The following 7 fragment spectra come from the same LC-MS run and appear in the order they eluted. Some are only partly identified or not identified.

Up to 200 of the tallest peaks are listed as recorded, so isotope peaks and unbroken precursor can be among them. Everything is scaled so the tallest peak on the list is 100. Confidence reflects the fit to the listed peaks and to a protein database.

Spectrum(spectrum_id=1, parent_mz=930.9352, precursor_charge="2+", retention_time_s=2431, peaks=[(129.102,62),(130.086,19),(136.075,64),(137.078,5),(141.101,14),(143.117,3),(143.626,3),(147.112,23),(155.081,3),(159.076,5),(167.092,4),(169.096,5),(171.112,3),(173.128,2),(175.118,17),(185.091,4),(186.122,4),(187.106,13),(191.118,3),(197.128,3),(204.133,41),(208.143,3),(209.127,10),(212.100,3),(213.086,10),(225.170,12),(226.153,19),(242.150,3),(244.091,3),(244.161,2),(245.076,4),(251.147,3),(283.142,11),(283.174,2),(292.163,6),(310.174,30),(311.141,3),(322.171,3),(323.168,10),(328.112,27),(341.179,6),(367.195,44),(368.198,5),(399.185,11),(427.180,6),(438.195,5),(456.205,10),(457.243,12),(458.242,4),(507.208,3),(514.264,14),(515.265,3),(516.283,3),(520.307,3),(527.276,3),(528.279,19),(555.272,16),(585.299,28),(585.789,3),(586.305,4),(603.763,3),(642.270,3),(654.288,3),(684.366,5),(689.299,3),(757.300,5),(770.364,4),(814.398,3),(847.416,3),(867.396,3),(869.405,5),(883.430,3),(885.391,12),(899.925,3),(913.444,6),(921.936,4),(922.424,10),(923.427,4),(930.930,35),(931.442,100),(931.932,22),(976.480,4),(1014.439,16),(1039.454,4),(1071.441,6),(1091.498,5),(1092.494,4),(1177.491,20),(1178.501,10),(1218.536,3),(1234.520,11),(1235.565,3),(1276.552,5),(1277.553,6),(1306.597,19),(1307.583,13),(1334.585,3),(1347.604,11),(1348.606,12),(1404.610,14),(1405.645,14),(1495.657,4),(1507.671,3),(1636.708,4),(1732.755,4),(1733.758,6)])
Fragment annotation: -
Match: none found

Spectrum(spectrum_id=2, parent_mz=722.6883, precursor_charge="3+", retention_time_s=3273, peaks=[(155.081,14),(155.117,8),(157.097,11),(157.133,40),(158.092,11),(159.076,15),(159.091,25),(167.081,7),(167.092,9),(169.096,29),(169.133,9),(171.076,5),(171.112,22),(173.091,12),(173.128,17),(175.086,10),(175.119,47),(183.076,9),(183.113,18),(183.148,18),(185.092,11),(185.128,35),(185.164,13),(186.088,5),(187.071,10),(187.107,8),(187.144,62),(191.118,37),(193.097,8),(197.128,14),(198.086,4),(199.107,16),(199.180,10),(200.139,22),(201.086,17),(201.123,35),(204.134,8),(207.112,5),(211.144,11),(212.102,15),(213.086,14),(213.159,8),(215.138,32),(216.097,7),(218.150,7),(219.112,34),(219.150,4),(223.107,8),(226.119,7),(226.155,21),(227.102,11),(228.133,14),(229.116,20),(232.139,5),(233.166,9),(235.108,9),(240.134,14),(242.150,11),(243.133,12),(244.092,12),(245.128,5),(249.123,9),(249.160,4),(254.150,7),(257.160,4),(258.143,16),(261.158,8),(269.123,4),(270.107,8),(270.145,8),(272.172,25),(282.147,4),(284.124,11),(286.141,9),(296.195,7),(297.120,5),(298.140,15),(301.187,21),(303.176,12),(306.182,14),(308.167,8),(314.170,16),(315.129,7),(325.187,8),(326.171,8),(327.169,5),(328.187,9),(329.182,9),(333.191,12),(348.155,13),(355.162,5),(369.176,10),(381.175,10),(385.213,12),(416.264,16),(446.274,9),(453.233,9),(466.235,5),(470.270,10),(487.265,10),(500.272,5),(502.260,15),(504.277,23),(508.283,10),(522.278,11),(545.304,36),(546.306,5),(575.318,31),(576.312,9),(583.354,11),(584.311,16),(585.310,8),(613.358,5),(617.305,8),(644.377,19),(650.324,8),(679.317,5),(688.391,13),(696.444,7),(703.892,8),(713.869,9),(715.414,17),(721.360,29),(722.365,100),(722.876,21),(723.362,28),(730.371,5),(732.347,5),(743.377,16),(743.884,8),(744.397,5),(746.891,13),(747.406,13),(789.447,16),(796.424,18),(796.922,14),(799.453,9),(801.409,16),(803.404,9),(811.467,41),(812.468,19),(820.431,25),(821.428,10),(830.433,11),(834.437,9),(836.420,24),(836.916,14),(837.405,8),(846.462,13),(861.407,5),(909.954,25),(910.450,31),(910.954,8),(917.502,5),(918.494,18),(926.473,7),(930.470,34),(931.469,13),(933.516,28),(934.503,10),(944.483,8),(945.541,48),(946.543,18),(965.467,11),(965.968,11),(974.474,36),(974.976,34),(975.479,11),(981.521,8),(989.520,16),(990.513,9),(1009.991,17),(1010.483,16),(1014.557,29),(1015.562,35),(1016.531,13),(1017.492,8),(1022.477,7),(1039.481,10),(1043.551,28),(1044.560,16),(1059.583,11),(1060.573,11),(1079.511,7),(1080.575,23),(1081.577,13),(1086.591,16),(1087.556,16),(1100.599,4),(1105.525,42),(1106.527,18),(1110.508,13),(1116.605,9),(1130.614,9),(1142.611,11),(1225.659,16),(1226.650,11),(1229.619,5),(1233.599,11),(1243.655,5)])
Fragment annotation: -
Match: no reliable match

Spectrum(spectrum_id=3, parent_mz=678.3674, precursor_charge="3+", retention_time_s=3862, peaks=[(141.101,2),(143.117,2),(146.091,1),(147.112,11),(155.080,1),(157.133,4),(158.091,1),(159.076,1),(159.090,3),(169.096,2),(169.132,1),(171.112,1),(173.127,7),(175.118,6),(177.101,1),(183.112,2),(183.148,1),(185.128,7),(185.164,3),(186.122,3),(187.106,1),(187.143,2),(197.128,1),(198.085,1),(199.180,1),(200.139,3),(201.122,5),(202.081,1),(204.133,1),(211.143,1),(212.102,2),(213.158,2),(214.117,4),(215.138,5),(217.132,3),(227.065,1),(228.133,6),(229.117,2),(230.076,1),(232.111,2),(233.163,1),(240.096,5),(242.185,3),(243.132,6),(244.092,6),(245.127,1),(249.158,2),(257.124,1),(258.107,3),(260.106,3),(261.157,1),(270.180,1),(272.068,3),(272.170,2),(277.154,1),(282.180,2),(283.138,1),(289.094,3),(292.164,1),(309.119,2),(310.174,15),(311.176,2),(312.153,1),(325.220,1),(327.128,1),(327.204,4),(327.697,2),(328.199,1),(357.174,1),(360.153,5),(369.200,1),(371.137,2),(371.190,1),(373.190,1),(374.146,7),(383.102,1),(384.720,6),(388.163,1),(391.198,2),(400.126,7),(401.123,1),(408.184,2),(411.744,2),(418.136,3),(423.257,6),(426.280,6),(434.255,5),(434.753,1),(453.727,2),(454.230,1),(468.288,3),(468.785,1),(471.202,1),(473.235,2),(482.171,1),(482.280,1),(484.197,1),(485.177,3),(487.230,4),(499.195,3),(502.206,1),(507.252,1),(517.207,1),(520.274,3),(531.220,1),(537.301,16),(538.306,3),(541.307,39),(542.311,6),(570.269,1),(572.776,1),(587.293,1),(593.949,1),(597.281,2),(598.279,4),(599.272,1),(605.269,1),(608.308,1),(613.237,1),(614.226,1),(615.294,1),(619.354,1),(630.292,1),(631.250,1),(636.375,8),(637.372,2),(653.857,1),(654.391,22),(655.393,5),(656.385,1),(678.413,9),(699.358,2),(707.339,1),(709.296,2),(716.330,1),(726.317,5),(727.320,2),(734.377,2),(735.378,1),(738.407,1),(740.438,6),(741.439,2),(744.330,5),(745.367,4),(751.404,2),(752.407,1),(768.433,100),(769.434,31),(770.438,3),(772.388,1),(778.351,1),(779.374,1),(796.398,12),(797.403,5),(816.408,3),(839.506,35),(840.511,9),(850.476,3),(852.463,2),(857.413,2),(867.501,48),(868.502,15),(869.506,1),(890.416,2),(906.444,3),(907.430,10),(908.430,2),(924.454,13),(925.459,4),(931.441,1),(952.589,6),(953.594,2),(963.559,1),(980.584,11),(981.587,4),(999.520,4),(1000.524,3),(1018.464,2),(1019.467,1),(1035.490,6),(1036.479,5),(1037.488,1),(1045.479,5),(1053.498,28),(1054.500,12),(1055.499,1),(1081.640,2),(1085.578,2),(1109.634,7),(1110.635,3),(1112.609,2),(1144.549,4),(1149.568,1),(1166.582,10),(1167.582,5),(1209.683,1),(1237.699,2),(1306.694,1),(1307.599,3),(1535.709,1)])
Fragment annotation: 147.112: y1 | 185.164: int(LV-CO) | 186.122: int(NV-CO) | 200.139: int(LN-CO) | 201.122: int(DL-CO) | 213.158: int(LV) | 214.117: int(NV) | 215.138: int(IE-CO) | 228.133: int(LN) | 229.117: int(DL) | 232.111: int(C[+57.0215]V-CO) | 240.096: int(EQ-H2O) | 243.132: int(IE) | 249.158: int(LY-CO) | 258.107: int(EQ) | 260.106: int(C[+57.0215]V) | 277.154: int(LY) | 289.094: int(QC[+57.0215]) | 292.164: y2-H2O | 310.174: y2 | 311.176: y2 iso1 | 327.204: int(LNV) | 327.697: b5 2+ | 328.199: b5 2+ iso1 | 371.190: int(IEQ) | 374.146: int(C[+57.0215]VN) | 384.720: b6 2+ | 388.163: int(QC[+57.0215]V) | 391.198: int(NLY) | 400.126: int(EQC[+57.0215]-H2O) | 418.136: int(EQC[+57.0215]) | 423.257: y3 | 426.280: b3 | 434.255: b7 2+ | 434.753: b7 2+ iso1 | 482.280: b8-NH3 2+ | 487.230: int(C[+57.0215]VNL) | 502.206: int(QC[+57.0215]VN) | 517.207: int(EQC[+57.0215]V) | 520.274: y4-NH3 | 531.220: int(IEQC[+57.0215]) | 537.301: y4 | 538.306: y4 iso1 | 541.307: b4 | 542.311: b4 iso1 | 654.391: b5 | 655.393: b5 iso1 | 699.358: b11 2+ | 740.438: a6 | 741.439: a6 iso1 | 751.404: b6-NH3 | 752.407: b6-NH3 iso1 | 768.433: b6 | 769.434: b6 iso1 | 770.438: b6 iso2 | 779.374: y6-NH3 | 796.398: y6 | 797.403: y6 iso1 | 839.506: a7 | 840.511: a7 iso1 | 850.476: b7-NH3 | 867.501: b7 | 868.502: b7 iso1 | 869.506: b7 iso2 | 907.430: y7-NH3 | 908.430: y7-NH3 iso1 | 924.454: y7 | 925.459: y7 iso1 | 952.589: a8 | 953.594: a8 iso1 | 963.559: b8-NH3 | 980.584: b8 | 981.587: b8 iso1 | 1035.490: y8-H2O | 1036.479: y8-NH3 | 1037.488: y8-NH3 iso1 | 1053.498: y8 | 1054.500: y8 iso1 | 1055.499: y8 iso2 | 1109.634: b9 | 1110.635: b9 iso1 | 1166.582: y9 | 1167.582: y9 iso1
Match: [+57.0215]-RLVDLNVIEQC[+57.0215]VNLYK (likely)

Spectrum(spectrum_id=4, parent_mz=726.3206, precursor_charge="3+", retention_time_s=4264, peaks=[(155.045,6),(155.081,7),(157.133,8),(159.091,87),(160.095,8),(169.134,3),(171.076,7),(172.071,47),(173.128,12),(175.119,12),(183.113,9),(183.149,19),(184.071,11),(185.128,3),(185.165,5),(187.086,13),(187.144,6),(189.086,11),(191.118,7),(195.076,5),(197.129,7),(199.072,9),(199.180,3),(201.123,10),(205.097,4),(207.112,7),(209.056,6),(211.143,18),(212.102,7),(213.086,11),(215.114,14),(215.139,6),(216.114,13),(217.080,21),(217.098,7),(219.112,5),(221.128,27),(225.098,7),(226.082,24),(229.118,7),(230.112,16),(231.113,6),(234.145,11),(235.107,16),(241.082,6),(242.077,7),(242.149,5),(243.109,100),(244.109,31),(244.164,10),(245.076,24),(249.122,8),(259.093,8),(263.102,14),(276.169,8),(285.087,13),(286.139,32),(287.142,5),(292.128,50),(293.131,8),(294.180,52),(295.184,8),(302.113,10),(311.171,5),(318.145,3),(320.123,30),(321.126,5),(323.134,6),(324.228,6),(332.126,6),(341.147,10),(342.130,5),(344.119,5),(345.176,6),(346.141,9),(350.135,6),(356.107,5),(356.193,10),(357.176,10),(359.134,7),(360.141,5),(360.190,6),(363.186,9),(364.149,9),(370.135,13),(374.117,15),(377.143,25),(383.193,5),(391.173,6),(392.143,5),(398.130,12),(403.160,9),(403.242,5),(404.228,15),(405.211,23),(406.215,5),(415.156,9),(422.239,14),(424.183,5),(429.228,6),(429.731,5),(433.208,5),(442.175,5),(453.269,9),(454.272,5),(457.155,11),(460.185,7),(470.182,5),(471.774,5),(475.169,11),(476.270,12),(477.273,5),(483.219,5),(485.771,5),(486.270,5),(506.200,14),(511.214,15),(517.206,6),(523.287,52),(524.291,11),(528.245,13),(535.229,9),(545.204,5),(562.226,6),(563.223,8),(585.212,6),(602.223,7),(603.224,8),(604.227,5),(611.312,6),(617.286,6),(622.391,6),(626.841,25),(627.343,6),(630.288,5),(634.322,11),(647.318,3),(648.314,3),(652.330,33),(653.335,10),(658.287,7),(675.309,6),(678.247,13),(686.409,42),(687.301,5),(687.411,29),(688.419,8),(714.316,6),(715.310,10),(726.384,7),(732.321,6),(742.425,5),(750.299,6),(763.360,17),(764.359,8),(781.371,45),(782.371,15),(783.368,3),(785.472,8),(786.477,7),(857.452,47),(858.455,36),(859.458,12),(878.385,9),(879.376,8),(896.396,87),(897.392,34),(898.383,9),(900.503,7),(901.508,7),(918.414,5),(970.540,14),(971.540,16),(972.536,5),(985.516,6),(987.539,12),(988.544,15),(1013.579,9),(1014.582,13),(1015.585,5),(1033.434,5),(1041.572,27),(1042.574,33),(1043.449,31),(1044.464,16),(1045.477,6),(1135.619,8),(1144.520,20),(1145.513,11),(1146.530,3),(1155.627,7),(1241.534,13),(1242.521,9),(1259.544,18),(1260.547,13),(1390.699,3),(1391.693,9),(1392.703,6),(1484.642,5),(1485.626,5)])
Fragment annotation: 155.045: b2-NH3 | 157.133: int(AI-CO) | 159.091: immonium W | 160.095: immonium W iso1 | 172.071: b2 | 185.128: int(AI) | 189.086: int(DT-CO) | 199.072: int(DT-H2O) | 205.097: int(FG) | 212.102: int(TQ-H2O) | 215.114: a3 | 216.114: int(GW-CO) | 217.080: int(DT) | 221.128: int(TF-CO) | 225.098: b3-H2O | 226.082: b3-NH3 | 230.112: int(TQ) | 231.113: int(TF-H2O) | 235.107: int(FD-CO) | 241.082: int(EE-H2O) | 242.149: int(GAI) | 243.109: b3 | 244.109: int(GW) | 245.076: int(DE) | 249.122: int(TF) | 259.093: int(EE) | 263.102: int(FD) | 276.169: y2-H2O | 286.139: int(ID[+57.0215]) | 287.142: int(ID[+57.0215]) iso1 | 292.128: int(D[+57.0215]F-CO) | 293.131: int(D[+57.0215]F-CO) iso1 | 294.180: y2 | 295.184: y2 iso1 | 302.113: int(WD) | 320.123: int(D[+57.0215]F) | 321.126: int(D[+57.0215]F) iso1 | 342.130: int(EET-H2O) | 346.141: int(DTF-H2O) | 356.107: int(DEE-H2O) | 356.193: b4 | 357.176: int(AID[+57.0215]) | 359.134: int(GWD) | 360.141: int(EET) | 364.149: int(DTF) | 374.117: int(DEE) | 377.143: int(D[+57.0215]FG) | 391.173: int(FGW) | 392.143: int(FDE) | 403.160: int(WDT) | 404.228: y3-H2O | 405.211: y3-NH3 | 406.215: y3-NH3 iso1 | 422.239: y3 | 433.208: int(ID[+57.0215]F) | 460.185: int(GWDT) | 475.169: int(DEET) | 506.200: int(FGWD) | 511.214: b5-NH3 | 523.287: y4 | 524.291: y4 iso1 | 528.245: b5 | 563.223: int(D[+57.0215]FGW) | 634.322: y5-H2O | 647.318: a6 | 652.330: y5 | 653.335: y5 iso1 | 658.287: b6-NH3 | 675.309: b6 | 714.316: b7-H2O | 715.310: b7-NH3 | 763.360: y6-H2O | 764.359: y6-H2O iso1 | 781.371: y6 | 782.371: y6 iso1 | 783.368: y6 iso2 | 878.385: y7-H2O | 879.376: y7-NH3 | 896.396: y7 | 897.392: y7 iso1 | 918.414: b8 | 1033.434: b9 | 1144.520: y9 | 1241.534: y10-H2O | 1242.521: y10-NH3 | 1259.544: y10 | 1260.547: y10 iso1 | 1484.642: y12-H2O | 1485.626: y12-NH3
Match: NGAID[+57.0215]FGWDTFDEETQFK (probable)
Calculated monoisotopic mass: 2175.9385 Da
Mass error: +0.7 ppm
Bonds covered: 13 of 17
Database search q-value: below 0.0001

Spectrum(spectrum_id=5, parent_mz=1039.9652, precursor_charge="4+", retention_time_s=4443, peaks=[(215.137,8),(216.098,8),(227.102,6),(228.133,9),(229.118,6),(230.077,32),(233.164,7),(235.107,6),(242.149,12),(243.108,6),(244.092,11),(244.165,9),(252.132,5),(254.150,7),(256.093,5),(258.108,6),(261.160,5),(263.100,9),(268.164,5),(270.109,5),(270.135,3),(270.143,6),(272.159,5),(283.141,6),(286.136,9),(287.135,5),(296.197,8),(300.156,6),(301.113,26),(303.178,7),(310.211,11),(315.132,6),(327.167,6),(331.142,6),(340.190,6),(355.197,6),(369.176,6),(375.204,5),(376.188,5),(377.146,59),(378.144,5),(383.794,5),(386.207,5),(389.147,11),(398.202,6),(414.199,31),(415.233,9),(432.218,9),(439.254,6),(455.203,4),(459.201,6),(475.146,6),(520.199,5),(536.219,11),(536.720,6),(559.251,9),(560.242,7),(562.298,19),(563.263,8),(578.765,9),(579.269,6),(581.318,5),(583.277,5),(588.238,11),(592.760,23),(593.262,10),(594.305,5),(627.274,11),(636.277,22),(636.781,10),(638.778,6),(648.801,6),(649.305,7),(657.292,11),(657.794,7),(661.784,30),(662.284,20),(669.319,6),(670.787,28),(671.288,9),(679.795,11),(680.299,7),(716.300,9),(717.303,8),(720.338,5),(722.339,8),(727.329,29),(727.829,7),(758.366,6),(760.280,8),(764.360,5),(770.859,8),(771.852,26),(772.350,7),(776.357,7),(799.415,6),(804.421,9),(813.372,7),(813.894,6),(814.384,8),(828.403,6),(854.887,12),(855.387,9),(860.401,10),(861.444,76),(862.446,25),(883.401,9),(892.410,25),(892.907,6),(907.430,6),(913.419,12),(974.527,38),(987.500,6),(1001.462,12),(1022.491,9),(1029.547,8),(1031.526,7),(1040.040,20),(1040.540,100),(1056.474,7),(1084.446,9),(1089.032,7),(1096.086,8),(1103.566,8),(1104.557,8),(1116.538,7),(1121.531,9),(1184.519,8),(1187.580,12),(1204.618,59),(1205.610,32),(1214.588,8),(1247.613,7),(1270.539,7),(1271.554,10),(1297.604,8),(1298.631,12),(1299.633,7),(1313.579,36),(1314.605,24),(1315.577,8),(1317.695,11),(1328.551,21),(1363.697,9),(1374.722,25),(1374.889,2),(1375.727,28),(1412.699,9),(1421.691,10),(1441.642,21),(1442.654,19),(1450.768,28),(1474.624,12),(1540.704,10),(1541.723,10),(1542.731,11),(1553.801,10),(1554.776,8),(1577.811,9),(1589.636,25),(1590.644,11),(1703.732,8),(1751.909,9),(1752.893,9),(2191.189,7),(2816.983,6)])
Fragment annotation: 301.113: b4 | 303.178: y2 | 414.199: b5 | 432.218: y3 | 657.292: y11 2+ | 657.794: y11 2+ iso1 | 770.859: y14 2+ | 776.357: y7 | 913.419: y8 | 1313.579: y11 | 1441.642: y13 | 1442.654: y13 iso1 | 1540.704: y14
Match: AGGDLPM[+15.9949]DDIGDATNEEVEGLDC[+57.0215]LIVGAPTW[+15.9949]HTGADEQR (unlikely); else AGGDLPM[+15.9949]DDIGDATNEEVEGLDC[+57.0215]LIVGAP[+15.9949]TWHTGADEQR (unlikely)
The fragments leave the site open.

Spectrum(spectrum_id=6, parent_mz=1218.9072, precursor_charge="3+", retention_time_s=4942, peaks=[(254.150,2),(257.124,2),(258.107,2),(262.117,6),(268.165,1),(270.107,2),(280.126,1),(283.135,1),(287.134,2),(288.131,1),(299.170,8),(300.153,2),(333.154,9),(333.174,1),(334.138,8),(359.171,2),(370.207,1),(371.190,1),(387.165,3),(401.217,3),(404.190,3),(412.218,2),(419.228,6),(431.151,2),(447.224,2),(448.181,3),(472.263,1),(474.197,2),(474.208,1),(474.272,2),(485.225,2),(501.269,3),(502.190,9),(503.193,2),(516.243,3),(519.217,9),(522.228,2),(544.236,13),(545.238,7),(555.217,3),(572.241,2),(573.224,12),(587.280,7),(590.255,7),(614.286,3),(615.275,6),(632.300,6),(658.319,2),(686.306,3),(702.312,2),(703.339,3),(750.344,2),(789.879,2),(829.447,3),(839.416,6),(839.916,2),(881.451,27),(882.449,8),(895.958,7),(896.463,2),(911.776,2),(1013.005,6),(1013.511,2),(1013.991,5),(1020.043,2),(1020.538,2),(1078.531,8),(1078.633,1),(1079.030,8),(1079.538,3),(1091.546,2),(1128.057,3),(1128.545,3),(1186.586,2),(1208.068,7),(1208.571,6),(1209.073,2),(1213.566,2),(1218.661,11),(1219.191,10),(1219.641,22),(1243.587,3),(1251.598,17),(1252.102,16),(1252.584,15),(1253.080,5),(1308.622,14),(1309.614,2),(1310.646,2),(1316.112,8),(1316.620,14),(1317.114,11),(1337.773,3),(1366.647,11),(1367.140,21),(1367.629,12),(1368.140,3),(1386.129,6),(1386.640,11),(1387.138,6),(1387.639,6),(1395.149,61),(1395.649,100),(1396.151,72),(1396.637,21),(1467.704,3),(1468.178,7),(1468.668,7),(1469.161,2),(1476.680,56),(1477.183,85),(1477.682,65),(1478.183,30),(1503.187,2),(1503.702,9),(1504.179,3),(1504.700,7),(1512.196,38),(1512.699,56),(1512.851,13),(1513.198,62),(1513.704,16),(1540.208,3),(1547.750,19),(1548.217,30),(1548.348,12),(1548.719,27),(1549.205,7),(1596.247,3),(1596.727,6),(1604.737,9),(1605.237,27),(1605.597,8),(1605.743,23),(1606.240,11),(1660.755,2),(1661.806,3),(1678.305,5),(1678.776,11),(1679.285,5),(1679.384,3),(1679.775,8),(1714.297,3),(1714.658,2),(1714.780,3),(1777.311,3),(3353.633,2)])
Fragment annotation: 258.107: int(N[+0.9840]AA) | 287.134: y2-NH3 | 299.170: b3 | 333.154: int(NAF) | 334.138: int(AFN[+0.9840]) | 448.181: int(NAFN[+0.9840]) | 474.272: int(FIVN) | 544.236: b5-NH3 | 545.238: b5-NH3 iso1 | 614.286: b6-H2O | 615.275: b6-NH3 | 632.300: b6 | 686.306: b7-NH3 | 703.339: b7 | 789.879: y13 2+ | 839.416: y14 2+ | 839.916: y14 2+ iso1 | 881.451: y7 | 882.449: y7 iso1 | 895.958: y15 2+ | 896.463: y15 2+ iso1 | 1013.005: y17 2+ | 1013.511: y17 2+ iso1 | 1078.531: y18 2+ | 1079.030: y18 2+ iso1 | 1079.538: y18 2+ iso2 | 1128.057: y19 2+ | 1208.068: y20 2+ | 1208.571: y20 2+ iso1 | 1209.073: y20 2+ iso2 | 1213.566: b22-H2O 2+ | 1251.598: y21 2+ | 1252.102: y21 2+ iso1 | 1308.622: y11 | 1316.112: y22 2+ | 1316.620: y22 2+ iso1 | 1317.114: y22 2+ iso2 | 1366.647: y23 2+ | 1367.140: y23 2+ iso1 | 1386.129: y24-H2O 2+ | 1386.640: y24-H2O 2+ iso1 | 1387.138: y24-H2O 2+ iso2 | 1387.639: y24-H2O 2+ iso3 | 1395.149: y24 2+ | 1395.649: y24 2+ iso1 | 1396.151: y24 2+ iso2 | 1467.704: y25-H2O 2+ | 1468.178: y25-NH3 2+ | 1468.668: y25-NH3 2+ iso1 | 1469.161: y25-NH3 2+ iso2 | 1476.680: y25 2+ | 1477.183: y25 2+ iso1 | 1477.682: y25 2+ iso2 | 1478.183: y25 2+ iso3 | 1503.187: y26-H2O 2+ | 1503.702: y26-NH3 2+ | 1512.196: y26 2+ | 1512.699: y26 2+ iso1 | 1513.198: y26 2+ iso2 | 1513.704: y26 2+ iso3 | 1596.247: y28-H2O 2+ | 1596.727: y28-NH3 2+ | 1605.237: y28 2+ | 1605.743: y28 2+ iso1 | 1606.240: y28 2+ iso2 | 1678.776: y29 2+ | 1679.285: y29 2+ iso1 | 1679.775: y29 2+ iso2 | 1714.297: y30 2+
Match: INAFN[+0.9840]AAYGTESC[+57.0215]VMSFIVNRPSNEPGFYLER (unlikely); else IN[+0.9840]AFNAAYGTESC[+57.0215]VMSFIVNRPSNEPGFYLER (unlikely)
The fragments leave the site open.

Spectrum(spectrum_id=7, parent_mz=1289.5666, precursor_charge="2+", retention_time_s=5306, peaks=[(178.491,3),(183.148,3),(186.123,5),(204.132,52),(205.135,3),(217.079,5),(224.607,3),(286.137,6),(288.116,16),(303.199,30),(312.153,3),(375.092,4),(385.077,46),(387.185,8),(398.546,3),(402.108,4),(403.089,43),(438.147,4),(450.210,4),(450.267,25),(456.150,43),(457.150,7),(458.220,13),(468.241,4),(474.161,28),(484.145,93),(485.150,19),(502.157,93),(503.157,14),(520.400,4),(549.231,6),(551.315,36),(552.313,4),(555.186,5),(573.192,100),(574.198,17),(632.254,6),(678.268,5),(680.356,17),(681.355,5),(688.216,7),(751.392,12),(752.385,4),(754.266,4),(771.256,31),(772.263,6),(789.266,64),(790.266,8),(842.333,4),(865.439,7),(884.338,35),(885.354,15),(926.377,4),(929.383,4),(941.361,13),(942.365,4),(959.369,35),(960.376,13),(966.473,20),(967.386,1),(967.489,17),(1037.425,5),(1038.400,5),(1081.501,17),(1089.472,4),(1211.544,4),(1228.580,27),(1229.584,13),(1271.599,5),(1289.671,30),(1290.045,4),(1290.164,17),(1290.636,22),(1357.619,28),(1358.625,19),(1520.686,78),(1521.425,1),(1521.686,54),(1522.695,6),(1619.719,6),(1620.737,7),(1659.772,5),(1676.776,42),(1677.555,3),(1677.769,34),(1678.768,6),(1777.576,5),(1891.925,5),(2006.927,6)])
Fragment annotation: 186.123: y2-H2O | 204.132: y2 | 205.135: y2 iso1 | 217.079: int(DT) | 286.137: int(VAD) | 288.116: int(ADT) | 303.199: y3 | 375.092: a4 | 385.077: b4-H2O | 387.185: int(VADT) | 403.089: b4 | 450.267: y4 | 474.161: a5 | 484.145: b5-H2O | 485.150: b5-H2O iso1 | 502.157: b5 | 503.157: b5 iso1 | 551.315: y5 | 555.186: b6-H2O | 573.192: b6 | 574.198: b6 iso1 | 680.356: y6 | 681.355: y6 iso1 | 688.216: b7 | 751.392: y7 | 771.256: b8-H2O | 772.263: b8-H2O iso1 | 789.266: b8 | 790.266: b8 iso1 | 865.439: y8 | 884.338: b9-H2O | 941.361: b10-H2O | 942.365: b10-H2O iso1 | 959.369: b10 | 960.376: b10 iso1 | 966.473: y9 | 1081.501: y10 | 1211.544: y11-NH3 | 1228.580: y11 | 1229.584: y11 iso1 | 1357.619: y12 | 1358.625: y12 iso1 | 1520.686: y13 | 1521.686: y13 iso1 | 1522.695: y13 iso2 | 1676.776: y15 | 1677.769: y15 iso1 | 1678.768: y15 iso2
Match: C[+39.9949]DGSVADTLGVYEFDTNAETFVGK (likely)

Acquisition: This one is from Phaeodactylum tricornutum. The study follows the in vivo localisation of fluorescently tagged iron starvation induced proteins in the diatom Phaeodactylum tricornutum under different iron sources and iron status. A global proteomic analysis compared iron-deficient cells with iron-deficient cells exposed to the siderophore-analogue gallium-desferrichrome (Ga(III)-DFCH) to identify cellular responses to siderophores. Sample details: material: cells. Proteolysis: trypsin. Mass spectrometer: Q Exactive Plus.